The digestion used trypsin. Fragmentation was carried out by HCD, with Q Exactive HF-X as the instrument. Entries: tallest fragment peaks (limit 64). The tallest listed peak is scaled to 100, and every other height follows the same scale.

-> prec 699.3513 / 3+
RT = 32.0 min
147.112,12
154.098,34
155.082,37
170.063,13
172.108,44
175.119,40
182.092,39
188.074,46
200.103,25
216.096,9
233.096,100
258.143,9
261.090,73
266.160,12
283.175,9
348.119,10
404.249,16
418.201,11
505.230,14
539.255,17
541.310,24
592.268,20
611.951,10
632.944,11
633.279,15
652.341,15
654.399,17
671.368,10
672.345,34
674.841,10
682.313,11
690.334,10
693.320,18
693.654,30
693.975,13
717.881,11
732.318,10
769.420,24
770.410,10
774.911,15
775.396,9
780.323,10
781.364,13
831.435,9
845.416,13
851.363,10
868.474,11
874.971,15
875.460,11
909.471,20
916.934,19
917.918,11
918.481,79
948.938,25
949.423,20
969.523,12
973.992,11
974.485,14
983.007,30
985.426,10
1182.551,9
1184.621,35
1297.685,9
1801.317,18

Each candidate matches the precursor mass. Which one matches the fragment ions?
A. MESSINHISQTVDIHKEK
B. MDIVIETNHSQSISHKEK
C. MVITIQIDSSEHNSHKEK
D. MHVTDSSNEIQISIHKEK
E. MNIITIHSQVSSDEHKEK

Choose A, MESSINHISQTVDIHKEK. Matched b and y ion counts: 16 for A, 4 for B, 5 for C, 5 for D and 4 for E.

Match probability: 99%
Marked peaks: 147.112 -> y1, 404.249 -> y3, 541.310 -> y4, 654.399 -> y5, 769.420 -> y6, 868.474 -> y7, 969.523 -> y8, 1184.621 -> y10, 717.881 -> y12++, 774.911 -> y13++, 831.435 -> y14++, 874.971 -> y15++, 918.481 -> y16++, 983.007 -> y17++, 261.090 -> b2, 348.119 -> b3, 258.143 -> y2-H2O, 909.471 -> y16-H2O++, 973.992 -> y17-H2O++, 974.485 -> y17-NH3++, 233.096 -> a2, 216.096 -> internal-SQ, 266.160 -> internal-HK